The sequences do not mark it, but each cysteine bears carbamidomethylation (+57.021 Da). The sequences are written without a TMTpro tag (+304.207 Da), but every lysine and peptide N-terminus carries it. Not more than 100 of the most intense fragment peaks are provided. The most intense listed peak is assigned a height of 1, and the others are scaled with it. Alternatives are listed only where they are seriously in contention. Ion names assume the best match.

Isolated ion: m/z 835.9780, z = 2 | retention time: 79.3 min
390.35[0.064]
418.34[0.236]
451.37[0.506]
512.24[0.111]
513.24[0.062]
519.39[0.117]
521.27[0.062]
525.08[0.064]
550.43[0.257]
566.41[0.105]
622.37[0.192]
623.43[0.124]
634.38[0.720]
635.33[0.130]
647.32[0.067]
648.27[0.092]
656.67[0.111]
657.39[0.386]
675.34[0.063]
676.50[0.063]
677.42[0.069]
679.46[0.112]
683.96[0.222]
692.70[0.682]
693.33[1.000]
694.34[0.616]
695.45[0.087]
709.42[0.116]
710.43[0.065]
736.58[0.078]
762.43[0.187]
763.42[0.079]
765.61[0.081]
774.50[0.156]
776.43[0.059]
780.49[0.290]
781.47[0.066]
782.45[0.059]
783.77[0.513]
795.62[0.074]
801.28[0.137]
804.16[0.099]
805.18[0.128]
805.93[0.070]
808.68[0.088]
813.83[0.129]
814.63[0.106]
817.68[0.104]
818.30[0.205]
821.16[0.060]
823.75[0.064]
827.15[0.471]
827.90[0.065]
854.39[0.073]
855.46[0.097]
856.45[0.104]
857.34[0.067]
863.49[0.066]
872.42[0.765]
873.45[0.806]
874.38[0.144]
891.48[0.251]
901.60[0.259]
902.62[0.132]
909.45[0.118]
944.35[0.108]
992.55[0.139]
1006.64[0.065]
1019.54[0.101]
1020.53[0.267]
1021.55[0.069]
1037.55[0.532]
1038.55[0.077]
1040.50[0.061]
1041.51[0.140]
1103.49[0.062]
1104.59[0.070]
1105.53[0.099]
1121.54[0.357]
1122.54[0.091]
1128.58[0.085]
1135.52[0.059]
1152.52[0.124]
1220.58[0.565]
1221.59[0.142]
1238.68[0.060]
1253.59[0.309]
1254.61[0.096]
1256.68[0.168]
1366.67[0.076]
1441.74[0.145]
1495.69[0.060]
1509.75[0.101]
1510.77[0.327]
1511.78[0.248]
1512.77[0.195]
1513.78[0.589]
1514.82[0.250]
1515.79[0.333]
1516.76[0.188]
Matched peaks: 390.35 [a1], 418.34 [b1], 451.37 [y1], 519.39 [b2], 550.43 [y2], 634.38 [b3], 635.33 [b3 isotope], 679.46 [y3], 762.43 [b4], 780.49 [y4], 781.47 [y4 isotope], 827.15 [prec-H2O++], 863.49 [a5], 873.45 [b5-H2O], 874.38 [b5-H2O isotope], 891.48 [b5], 909.45 [y5], 992.55 [b6], 1019.54 [y6-H2O], 1020.53 [y6-NH3], 1021.55 [y6-NH3 isotope], 1037.55 [y6], 1038.55 [y6 isotope], 1103.49 [b7-H2O], 1104.59 [b7-NH3], 1121.54 [b7], 1122.54 [b7 isotope], 1135.52 [y7-NH3], 1152.52 [y7], 1220.58 [b8], 1221.59 [b8 isotope], 1253.59 [y8], 1254.61 [y8 isotope]
Peptide candidates:
1) LTDQETEVK 0.99
Elemental formula: C60[13C]14H125N13[15N]4O25
Backbone bonds with an ion: 8 of 8
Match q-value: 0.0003
Organism: Homo sapiens
Order taken from the database: none

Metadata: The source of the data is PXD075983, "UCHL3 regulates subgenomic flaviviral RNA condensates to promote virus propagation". Organism(s): Homo sapiens. The sample: strain: HEK293; material: streptavidin pulldown of cell lysate; extract: biotinylated proteins (BASU proximity labelling, streptavidin enrichment); mixed conditions: ZIKV sfRNA-BoxB or control RNA motif, Zika virus or mock infection. The digestion used trypsin. Measured on Q Exactive HF (CID). Fragment m/z values are accurate only to about 0.5.